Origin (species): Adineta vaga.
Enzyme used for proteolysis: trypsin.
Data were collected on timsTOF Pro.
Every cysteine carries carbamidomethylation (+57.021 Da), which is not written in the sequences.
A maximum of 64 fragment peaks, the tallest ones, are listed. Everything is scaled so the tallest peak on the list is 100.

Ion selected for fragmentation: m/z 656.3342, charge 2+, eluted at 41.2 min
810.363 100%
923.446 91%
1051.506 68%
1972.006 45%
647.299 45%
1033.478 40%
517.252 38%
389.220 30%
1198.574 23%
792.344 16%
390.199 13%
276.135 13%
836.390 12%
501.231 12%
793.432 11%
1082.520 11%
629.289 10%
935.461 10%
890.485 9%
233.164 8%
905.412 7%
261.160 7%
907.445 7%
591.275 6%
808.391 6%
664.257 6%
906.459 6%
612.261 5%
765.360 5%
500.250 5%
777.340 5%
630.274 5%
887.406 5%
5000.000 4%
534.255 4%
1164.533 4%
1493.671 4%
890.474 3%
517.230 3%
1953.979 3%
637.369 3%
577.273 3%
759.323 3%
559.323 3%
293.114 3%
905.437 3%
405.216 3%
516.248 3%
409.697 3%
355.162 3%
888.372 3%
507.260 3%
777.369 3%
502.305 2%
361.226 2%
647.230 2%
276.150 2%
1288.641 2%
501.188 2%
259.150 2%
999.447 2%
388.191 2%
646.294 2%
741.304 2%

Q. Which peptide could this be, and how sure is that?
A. IFQLYEQNEK, 99%

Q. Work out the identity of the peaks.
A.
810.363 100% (y6)
923.446 91% (y7)
1051.506 68% (y8)
1972.006 45% (n/a)
647.299 45% (y5)
1033.478 40% (n/a)
517.252 38% (y8-H2O(2+))
389.220 30% (b3)
1198.574 23% (y9)
792.344 16% (n/a)
390.199 13% (y3)
276.135 13% (int. FQ)
836.390 12% (n/a)
501.231 12% (y4-NH3)
793.432 11% (n/a)
1082.520 11% (n/a)
629.289 10% (y5-H2O)
935.461 10% (n/a)
890.485 9% (n/a)
233.164 8% (a2)
905.412 7% (n/a)
261.160 7% (b2)
907.445 7% (n/a)
591.275 6% (y9-NH3(2+))
808.391 6% (n/a)
664.257 6% (n/a)
906.459 6% (n/a)
612.261 5% (n/a)
765.360 5% (n/a)
500.250 5% (y4-H2O)
777.340 5% (n/a)
630.274 5% (y5-NH3)
887.406 5% (n/a)
5000.000 4% (n/a)
534.255 4% (int. QLYE)
1164.533 4% (n/a)
1493.671 4% (n/a)
890.474 3% (n/a)
517.230 3% (n/a)
1953.979 3% (n/a)
637.369 3% (n/a)
577.273 3% (n/a)
759.323 3% (n/a)
559.323 3% (n/a)
293.114 3% (int. YE)
905.437 3% (b7-NH3)
405.216 3% (int. QLY)
516.248 3% (n/a)
409.697 3% (n/a)
355.162 3% (n/a)
888.372 3% (n/a)
507.260 3% (n/a)
777.369 3% (n/a)
502.305 2% (b4)
361.226 2% (a3)
647.230 2% (n/a)
276.150 2% (n/a)
1288.641 2% (n/a)
501.188 2% (n/a)
259.150 2% (n/a)
999.447 2% (n/a)
388.191 2% (n/a)
646.294 2% (n/a)
741.304 2% (n/a)